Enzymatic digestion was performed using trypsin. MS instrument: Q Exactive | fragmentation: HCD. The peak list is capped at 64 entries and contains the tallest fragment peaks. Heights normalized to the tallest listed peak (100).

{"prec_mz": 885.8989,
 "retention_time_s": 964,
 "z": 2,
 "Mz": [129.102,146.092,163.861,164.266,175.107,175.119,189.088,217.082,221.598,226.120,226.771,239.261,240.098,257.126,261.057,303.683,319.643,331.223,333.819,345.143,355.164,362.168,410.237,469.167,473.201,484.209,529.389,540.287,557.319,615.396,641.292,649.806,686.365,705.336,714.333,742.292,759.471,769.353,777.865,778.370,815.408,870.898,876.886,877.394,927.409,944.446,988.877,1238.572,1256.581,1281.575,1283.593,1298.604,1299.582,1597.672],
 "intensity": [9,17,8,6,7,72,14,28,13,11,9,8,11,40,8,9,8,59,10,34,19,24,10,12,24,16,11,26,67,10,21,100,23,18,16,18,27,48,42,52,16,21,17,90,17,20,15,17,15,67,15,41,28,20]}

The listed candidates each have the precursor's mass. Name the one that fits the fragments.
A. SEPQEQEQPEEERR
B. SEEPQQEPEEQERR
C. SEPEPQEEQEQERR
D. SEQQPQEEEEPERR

Option D. The matched b and y ions number 5 for A, 4 for B, 4 for C and 12 for D.

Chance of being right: 0.99
Explained peaks: y10²⁺ 649.806; prec-NH3²⁺ 877.394; y1 175.119; y10-NH3 1281.575; y4 557.319; y2 331.223; y12²⁺ 13C 778.370; y12-NH3²⁺ 769.353; y12²⁺ 777.865; y10 1298.604; int QQ 257.126; b3 345.143; b2 217.082; y4-NH3 540.287; b4 473.201; y5 686.365; y10-NH3²⁺ 641.292; y7 944.446; int PQE 355.164; int PQEEEE 742.292; prec-H2O²⁺ 876.886; y6 815.408; int PQEE 484.209; a2 189.088; int QP 226.120